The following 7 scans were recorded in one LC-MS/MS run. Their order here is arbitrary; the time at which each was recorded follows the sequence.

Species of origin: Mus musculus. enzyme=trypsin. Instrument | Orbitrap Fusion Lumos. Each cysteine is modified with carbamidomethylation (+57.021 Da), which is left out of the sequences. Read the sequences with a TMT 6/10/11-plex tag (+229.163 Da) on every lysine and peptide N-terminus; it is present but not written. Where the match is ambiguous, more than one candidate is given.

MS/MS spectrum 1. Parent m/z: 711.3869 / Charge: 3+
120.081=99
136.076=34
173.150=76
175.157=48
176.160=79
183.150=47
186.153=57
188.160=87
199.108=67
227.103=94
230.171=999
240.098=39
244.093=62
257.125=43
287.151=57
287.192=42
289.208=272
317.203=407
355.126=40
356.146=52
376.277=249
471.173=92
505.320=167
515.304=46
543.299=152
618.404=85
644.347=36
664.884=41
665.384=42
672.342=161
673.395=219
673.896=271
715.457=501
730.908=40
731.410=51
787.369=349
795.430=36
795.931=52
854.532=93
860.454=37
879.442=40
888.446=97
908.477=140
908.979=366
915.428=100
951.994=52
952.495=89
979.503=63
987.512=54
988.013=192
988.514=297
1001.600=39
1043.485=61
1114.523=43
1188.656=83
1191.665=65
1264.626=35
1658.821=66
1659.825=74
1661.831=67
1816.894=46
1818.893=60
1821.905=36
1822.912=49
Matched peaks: {"376.277": "y1 +K", "505.320": "y2 +E", "618.404": "y3 +L", "715.457": "y4 +P", "673.395": "y9++", "730.908": "y10++ +D", "795.430": "y11++ +E", "908.477": "y13++ +PE", "317.203": "b1 +S", "543.299": "b3 +PE", "672.342": "b4 +E", "787.369": "b5 +D", "915.428": "b6 +Q", "1043.485": "b7 +Q", "1114.523": "b8 +A", "854.532": "y5-NH3", "1001.600": "y6-NH3", "664.884": "y9-NH3++", "289.208": "a1", "515.304": "a3", "644.347": "a4", "199.108": "int(PE-CO)", "227.103": "int(PE)", "244.093": "int(DQ)", "257.125": "int(QQ)", "356.146": "int(PEE)", "471.173": "int(PEED)", "120.081": "imm. F", "230.171": "whole tag", "665.384": "y9-NH3++ M+1", "673.896": "y9++ M+1", "731.410": "y10++ M+1", "795.931": "y11++ M+1"}
Peptide call: SPEEDQQAFRPLEK
Conf.: 99%
Competing matches: none
tR = 78.6 min

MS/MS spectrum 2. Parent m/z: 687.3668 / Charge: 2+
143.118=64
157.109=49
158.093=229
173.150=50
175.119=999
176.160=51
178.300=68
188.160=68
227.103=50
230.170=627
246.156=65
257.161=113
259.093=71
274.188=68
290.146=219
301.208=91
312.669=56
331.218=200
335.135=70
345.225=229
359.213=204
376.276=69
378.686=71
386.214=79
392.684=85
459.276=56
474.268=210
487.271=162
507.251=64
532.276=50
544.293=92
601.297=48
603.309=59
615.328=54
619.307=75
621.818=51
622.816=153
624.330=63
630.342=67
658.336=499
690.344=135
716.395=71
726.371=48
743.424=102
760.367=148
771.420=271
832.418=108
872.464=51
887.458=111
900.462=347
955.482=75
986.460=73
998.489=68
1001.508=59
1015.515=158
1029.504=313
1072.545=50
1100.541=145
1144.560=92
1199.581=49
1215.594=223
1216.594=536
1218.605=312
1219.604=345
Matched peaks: {"175.119": "y1 +R", "274.188": "y2 +V", "345.225": "y3 +A", "474.268": "y4 +E", "603.309": "y5 +E", "716.395": "y6 +I", "887.458": "y8 +GN", "1015.515": "y9 +Q", "359.213": "b1 +E", "487.271": "b2 +Q", "544.293": "b3 +G", "658.336": "b4 +N", "771.420": "b5 +I", "900.462": "b6 +E", "1029.504": "b7 +E", "1100.541": "b8 +A", "157.109": "y1-H2O", "158.093": "y1-NH3", "257.161": "y2-NH3", "998.489": "y9-NH3", "331.218": "a1", "459.276": "a2", "630.342": "a4", "743.424": "a5", "872.464": "a6", "1001.508": "a7", "1072.545": "a8", "259.093": "int(EE)", "230.170": "whole tag"}
Peptide call: EQGNIEEAVR
Conf.: 99%
Competing matches: none
tR = 47.2 min

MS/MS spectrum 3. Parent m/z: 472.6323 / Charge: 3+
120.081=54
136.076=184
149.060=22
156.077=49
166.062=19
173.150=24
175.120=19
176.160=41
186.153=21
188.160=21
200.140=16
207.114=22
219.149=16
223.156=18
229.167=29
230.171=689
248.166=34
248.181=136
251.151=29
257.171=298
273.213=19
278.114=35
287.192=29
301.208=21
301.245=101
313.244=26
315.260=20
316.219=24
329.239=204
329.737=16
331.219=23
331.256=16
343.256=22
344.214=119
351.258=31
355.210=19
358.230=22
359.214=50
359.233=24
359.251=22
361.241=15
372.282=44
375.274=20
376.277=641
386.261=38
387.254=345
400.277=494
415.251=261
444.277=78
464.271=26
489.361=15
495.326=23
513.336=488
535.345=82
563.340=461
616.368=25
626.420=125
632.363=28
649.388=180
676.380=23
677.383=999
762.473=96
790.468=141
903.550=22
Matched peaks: {"376.277": "y1 +K", "513.336": "y2 +H", "257.171": "y2++", "626.420": "y3 +L", "329.239": "b1 +V", "400.277": "b2 +A", "563.340": "b3 +Y", "677.383": "b4 +N", "790.468": "b5 +I", "903.550": "b6 +L", "359.251": "y1-NH3", "495.326": "y2-H2O", "301.245": "a1", "372.282": "a2", "535.345": "a3", "649.388": "a4", "762.473": "a5", "223.156": "int(LH-CO)", "251.151": "int(LH)", "278.114": "int(YN)", "136.076": "imm. Y", "230.171": "whole tag"}
Peptide call: VAYNILHK
Conf.: 99%
Competing matches: none
tR = 73.7 min

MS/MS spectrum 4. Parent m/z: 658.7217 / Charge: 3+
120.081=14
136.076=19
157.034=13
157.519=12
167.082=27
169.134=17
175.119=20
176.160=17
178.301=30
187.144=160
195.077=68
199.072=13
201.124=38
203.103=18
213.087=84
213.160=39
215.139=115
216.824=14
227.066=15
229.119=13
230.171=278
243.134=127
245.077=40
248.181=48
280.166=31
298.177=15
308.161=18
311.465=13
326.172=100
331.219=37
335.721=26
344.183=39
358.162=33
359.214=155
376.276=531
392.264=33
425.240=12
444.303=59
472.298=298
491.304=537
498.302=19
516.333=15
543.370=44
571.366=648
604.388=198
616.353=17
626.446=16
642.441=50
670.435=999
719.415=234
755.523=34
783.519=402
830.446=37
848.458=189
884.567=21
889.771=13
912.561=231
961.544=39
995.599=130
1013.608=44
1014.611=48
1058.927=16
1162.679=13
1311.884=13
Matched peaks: {"376.276": "y1 +K", "491.304": "y2 +D", "604.388": "y3 +I", "719.415": "y4 +D", "848.458": "y5 +E", "961.544": "y6 +L", "359.214": "b1 +E", "472.298": "b2 +I", "571.366": "b3 +V", "670.435": "b4 +V", "783.519": "b5 +L", "912.561": "b6 +E", "1013.608": "b7 +T", "830.446": "y5-H2O", "995.599": "b7-H2O", "331.219": "a1", "444.303": "a2", "543.370": "a3", "642.441": "a4", "755.523": "a5", "884.567": "a6", "187.144": "int(TL-CO)", "201.124": "int(DI-CO)", "213.160": "int(IV)", "215.139": "int(TL)", "227.066": "int(ED-H2O)", "229.119": "int(DI)", "243.134": "int(LE)", "245.077": "int(ED)", "326.172": "int(LET-H2O)", "344.183": "int(LET)", "358.162": "int(LED)", "230.171": "whole tag", "1014.611": "b7 M+1"}
Peptide call: EIVVLETLEDIDK
Conf.: 99%
Competing matches: none
tR = 126.6 min

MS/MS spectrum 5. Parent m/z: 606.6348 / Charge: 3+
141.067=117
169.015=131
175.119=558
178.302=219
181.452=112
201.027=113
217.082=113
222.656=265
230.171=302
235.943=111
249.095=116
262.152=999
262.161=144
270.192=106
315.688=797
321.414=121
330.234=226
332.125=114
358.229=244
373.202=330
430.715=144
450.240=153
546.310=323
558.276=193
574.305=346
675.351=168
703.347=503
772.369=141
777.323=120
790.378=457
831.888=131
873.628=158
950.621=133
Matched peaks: {"175.119": "y1 +R", "222.656": "y3++ +LR", "315.688": "y5++ +GE", "373.202": "y6++ +D", "430.715": "y7++ +D", "558.276": "y10++ +SPA", "358.229": "b1 +Q", "574.305": "b3 +SE", "703.347": "b4 +E", "790.378": "b5 +S", "772.369": "b5-H2O", "330.234": "a1", "546.310": "a3", "675.351": "a4", "217.082": "int(SE)", "270.192": "int(LR)", "230.171": "whole tag"}
Peptide call: QSEESPADDGELRR
Conf.: 99%
Competing matches: none
tR = 29.1 min

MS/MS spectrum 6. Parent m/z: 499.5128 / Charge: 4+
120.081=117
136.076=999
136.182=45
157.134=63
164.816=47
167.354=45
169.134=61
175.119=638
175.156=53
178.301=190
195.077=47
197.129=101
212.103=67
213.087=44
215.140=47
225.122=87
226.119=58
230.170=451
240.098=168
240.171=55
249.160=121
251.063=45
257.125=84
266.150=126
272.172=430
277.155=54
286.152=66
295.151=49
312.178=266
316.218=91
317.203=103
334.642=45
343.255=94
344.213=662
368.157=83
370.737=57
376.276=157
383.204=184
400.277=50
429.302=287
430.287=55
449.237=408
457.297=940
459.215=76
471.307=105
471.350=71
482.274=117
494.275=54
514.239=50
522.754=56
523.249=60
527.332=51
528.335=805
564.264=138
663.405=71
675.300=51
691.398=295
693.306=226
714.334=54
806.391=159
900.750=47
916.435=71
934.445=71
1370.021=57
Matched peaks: {"175.119": "y1 +R", "312.178": "y2 +H", "449.237": "y3 +H", "225.122": "y3++", "564.264": "y4 +D", "693.306": "y5 +E", "806.391": "y6 +L", "934.445": "y7 +Q", "344.213": "b1 +N", "457.297": "b2 +L", "528.335": "b3 +A", "691.398": "b4 +Y", "295.151": "y2-NH3", "675.300": "y5-H2O", "916.435": "y7-H2O", "459.215": "y7-NH3++", "522.754": "y8-H2O++", "523.249": "y8-NH3++", "316.218": "a1", "429.302": "a2", "663.405": "a4", "249.160": "int(YL-CO)", "257.125": "int(QQ)", "277.155": "int(YL)", "136.076": "imm. Y", "230.170": "whole tag"}
Peptide call: NLAYLEQQLEDHHR
Conf.: 99%
Competing matches: none
tR = 92.2 min

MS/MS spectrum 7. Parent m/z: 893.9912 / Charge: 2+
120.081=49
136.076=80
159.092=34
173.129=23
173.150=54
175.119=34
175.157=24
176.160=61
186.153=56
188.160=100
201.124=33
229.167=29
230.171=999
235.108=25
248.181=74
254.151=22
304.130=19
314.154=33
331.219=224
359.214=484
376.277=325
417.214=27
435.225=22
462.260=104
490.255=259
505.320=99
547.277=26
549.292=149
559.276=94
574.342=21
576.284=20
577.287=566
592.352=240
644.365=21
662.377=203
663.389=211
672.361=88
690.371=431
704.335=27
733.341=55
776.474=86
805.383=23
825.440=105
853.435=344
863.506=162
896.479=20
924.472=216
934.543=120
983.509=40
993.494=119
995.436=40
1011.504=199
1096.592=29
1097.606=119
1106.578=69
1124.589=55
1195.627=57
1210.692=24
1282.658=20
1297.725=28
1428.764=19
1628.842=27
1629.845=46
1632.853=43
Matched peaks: {"376.277": "y1 +K", "505.320": "y2 +E", "592.352": "y3 +S", "663.389": "y4 +A", "776.474": "y5 +L", "863.506": "y6 +S", "934.543": "y7 +A", "1097.606": "y8 +Y", "1210.692": "y9 +L", "1297.725": "y10 +S", "1428.764": "y11 +M", "359.214": "b1 +E", "490.255": "b2 +M", "577.287": "b3 +S", "690.371": "b4 +L", "853.435": "b5 +Y", "924.472": "b6 +A", "1011.504": "b7 +S", "1124.589": "b8 +L", "1195.627": "b9 +A", "1282.658": "b10 +S", "574.342": "y3-H2O", "559.276": "b3-H2O", "672.361": "b4-H2O", "993.494": "b7-H2O", "1106.578": "b8-H2O", "331.219": "a1", "462.260": "a2", "549.292": "a3", "662.377": "a4", "825.440": "a5", "896.479": "a6", "983.509": "a7", "1096.592": "a8", "173.129": "int(SL-CO)", "201.124": "int(SL)", "235.108": "int(YA)", "435.225": "int(SLYA)", "136.076": "imm. Y", "230.171": "whole tag"}
Peptide call: EMSLYASLASEK
Conf.: 99%
Competing matches: none
tR = 100.2 min